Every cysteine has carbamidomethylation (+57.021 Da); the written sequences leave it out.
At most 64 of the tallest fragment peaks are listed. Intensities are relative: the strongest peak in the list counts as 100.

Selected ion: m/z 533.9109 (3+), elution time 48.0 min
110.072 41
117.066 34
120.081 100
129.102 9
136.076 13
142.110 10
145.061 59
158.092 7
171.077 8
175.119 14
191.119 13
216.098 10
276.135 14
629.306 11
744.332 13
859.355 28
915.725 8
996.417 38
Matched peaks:
immonium H: 110.07
a2: 117.07
immonium F: 120.08
immonium Y: 136.08
b2: 145.06
y1-NH3: 158.09
y1: 175.12
b3: 216.10
int FQ: 276.14
y5: 629.31
y6: 744.33
y7: 859.36
y8: 996.42
Best hit: SGAFQIHDDGFYSR
Confidence: 0.99
Molecular formula: C71H98N20O23 | Monoisotopic mass: 1598.7114 Da | Mass error: -0.3 ppm | Share of listed intensity explained: 89% | Precursor neutral mass: 1598.711 Da

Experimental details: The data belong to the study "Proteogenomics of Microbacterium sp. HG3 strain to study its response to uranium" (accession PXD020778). The biological material was derived from Microbacterium sp. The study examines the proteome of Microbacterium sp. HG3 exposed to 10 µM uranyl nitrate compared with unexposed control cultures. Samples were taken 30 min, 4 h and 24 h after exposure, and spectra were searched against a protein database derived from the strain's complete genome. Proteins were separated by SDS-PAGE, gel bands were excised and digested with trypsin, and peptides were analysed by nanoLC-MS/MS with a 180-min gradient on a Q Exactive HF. The sample: strain: HG3. Digestion of the proteins employed trypsin. MS used: Q Exactive HF.